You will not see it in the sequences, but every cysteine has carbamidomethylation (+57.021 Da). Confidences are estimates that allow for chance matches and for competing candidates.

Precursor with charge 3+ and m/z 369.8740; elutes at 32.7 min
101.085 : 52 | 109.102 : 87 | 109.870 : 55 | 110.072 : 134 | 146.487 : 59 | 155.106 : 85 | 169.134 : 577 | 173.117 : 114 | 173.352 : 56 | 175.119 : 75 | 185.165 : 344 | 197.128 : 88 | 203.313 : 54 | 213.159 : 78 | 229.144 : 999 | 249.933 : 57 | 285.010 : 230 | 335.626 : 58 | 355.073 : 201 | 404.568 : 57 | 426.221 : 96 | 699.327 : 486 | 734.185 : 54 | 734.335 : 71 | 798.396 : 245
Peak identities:
mz,ion
175.119,y1
426.221,y3
699.327,y5
798.396,y6
213.159,b2
185.165,a2
110.072,H immonium
Leading candidate: VLPVSWHNR
Conf.: 0.99
Modified residues: none
Calculated mass: 1106.5985 Da
Intensity explained: 33%
Backbone bonds with an ion: 5 of 8
Protein match: Lactadherin (Mfge8, P21956)
Protein positions: 445-453
Species: Mus musculus
Measured neutral mass: 1106.600 Da

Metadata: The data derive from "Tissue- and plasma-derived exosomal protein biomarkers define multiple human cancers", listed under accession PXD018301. Organisms in this study: Homo sapiens and Mus musculus. Digestion of the proteins employed trypsin. The fragmentation method was HCD.